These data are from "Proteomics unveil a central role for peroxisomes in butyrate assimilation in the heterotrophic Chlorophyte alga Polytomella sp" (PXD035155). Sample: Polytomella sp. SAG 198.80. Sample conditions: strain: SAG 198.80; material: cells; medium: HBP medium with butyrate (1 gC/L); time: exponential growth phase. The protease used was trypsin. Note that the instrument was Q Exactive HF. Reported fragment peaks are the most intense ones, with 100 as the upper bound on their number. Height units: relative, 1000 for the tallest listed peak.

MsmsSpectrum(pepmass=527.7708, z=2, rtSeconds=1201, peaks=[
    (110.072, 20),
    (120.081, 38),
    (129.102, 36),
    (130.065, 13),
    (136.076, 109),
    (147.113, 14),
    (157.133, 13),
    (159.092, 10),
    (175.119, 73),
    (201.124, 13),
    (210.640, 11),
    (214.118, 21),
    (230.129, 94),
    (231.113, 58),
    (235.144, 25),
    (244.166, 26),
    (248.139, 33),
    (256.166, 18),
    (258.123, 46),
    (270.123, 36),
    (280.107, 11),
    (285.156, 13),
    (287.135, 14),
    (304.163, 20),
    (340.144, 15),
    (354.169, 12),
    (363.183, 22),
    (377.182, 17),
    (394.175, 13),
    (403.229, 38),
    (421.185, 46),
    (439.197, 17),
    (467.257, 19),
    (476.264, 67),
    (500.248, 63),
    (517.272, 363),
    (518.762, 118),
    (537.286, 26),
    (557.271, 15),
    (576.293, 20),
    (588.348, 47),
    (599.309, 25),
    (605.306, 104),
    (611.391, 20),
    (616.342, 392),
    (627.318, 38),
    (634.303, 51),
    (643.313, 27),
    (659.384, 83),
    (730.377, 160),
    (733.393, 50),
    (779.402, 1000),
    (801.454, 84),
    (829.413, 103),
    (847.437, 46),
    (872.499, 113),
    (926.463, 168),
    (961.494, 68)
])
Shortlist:
1. QFYVNVER | confident
Modifications: none
Elemental formula: C48H71N13O14
Theoretical neutral mass: 1053.5243 Da
Mass error: +2.6 ppm
Share of listed intensity explained: 63%
Bond coverage: 7 of 7
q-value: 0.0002
From protein: RNA helicase (PPAR00522_LOCUS20516, A0A7S0VIB7)
Neutral mass: 1053.527 Da
Order not shown by the fragments: none
Peak labels: Imm-F at 120.081, Imm-Y at 136.076, y1 at 175.119, VN internal at 214.118, a2 at 248.139, b2-H2O at 258.123, y2-NH3 at 287.135, y2 at 304.163, YVN internal at 377.182, y3 at 403.229, b3-H2O at 421.185, b3 at 439.197, y4-NH3 at 500.248, y4 at 517.272, p-H2O²⁺ at 518.762, y5-NH3 at 599.309, y5 at 616.342, b5-H2O at 634.303, y6 at 779.402, y7 at 926.463